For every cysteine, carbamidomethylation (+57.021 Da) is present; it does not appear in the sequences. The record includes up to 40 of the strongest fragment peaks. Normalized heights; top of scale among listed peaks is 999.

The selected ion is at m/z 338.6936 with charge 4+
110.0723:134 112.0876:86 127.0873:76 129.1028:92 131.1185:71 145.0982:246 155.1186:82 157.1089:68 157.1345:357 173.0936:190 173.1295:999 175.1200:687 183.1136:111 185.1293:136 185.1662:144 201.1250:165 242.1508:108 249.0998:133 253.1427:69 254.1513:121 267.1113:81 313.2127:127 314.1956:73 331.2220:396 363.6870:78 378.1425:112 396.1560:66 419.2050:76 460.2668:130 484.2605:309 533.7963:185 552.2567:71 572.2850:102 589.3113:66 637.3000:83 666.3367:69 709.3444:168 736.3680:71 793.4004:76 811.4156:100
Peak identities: 175.1200 -> y1 | 331.2220 -> y2 | 460.2668 -> y3 | 589.3113 -> y4 | 363.6870 -> y5^2 | 484.2605 -> y7^2 | 533.7963 -> y8^2 | 185.1293 -> b2 | 157.1089 -> y1-H2O | 313.2127 -> y2-H2O | 314.1956 -> y2-NH3 | 572.2850 -> y4-NH3 | 709.3444 -> y5-NH3 | 419.2050 -> y6-NH3^2 | 157.1345 -> a2 | 145.0982 -> internal AT-CO | 173.0936 -> internal AT | 173.1295 -> internal TV-CO | 183.1136 -> internal TV-H2O | 201.1250 -> internal TV | 242.1508 -> internal LQ | 249.0998 -> internal HE-H2O | 267.1113 -> internal HE | 378.1425 -> internal HEE-H2O | 396.1560 -> internal HEE | 552.2567 -> internal HEER | 110.0723 -> imm. H | 112.0876 -> imm. R-NH3
Ranked matches:
  IATVLQHEERR (confident)
Precursor error: +6.3 ppm
Cleavages seen: 8 of 10
From protein: GATOR1 complex protein NPRL3 (NPRL3, Q12980)
Species: Homo sapiens
Measured neutral mass: 1350.745 Da
Order not fixed by the main ion series: I1-A2, L5-Q6

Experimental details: This one is from Homo sapiens. Peptides were generated by digestion with trypsin. Which fragmentation method? HCD.